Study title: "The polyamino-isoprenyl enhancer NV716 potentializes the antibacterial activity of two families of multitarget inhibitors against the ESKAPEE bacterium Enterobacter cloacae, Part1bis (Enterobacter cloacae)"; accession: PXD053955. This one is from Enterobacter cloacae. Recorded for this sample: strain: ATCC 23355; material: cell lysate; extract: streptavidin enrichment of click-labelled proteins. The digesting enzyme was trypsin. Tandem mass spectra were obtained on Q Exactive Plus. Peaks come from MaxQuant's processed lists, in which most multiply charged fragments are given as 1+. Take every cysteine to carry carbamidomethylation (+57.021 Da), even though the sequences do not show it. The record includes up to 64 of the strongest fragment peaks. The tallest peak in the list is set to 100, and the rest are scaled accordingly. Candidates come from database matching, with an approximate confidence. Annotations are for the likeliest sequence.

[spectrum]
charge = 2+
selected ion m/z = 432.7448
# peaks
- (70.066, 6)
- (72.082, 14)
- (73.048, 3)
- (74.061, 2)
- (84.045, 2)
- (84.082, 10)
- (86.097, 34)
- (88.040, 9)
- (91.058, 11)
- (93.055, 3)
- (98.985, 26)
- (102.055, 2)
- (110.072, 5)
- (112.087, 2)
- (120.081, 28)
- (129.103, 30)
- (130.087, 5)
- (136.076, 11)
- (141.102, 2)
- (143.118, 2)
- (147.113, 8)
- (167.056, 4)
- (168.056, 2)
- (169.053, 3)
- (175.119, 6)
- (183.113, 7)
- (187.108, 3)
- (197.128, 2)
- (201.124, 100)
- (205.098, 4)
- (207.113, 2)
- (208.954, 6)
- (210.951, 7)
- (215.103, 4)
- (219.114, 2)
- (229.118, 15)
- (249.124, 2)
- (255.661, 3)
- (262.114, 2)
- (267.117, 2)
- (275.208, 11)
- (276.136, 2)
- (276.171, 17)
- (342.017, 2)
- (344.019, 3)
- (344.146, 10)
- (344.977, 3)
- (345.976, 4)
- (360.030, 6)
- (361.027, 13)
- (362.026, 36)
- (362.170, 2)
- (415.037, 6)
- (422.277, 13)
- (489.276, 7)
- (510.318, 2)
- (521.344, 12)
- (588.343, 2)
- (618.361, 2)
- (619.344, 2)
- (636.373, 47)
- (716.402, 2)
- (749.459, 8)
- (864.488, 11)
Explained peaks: y1 147.113; y2 275.208; y3 422.277; y4 521.344; y5 636.373; y6 749.459; b2 229.118; b3 344.146; y1-H2O 129.103; y1-NH3 130.087; y5-H2O 618.361; y5-NH3 619.344; a1 88.040; a2 201.124; parent 864.488; int DV-CO 187.108; int DV 215.103; int FK 276.171; int DVF 362.170; Imm-V 72.082; Imm-K-NH3 84.082; Imm-L/I 86.097; Imm-F 120.081
Likeliest peptide: DLDVFKK - high
PTMs: none
Neutral mass: 863.475 Da
Residues whose order the peaks leave open: none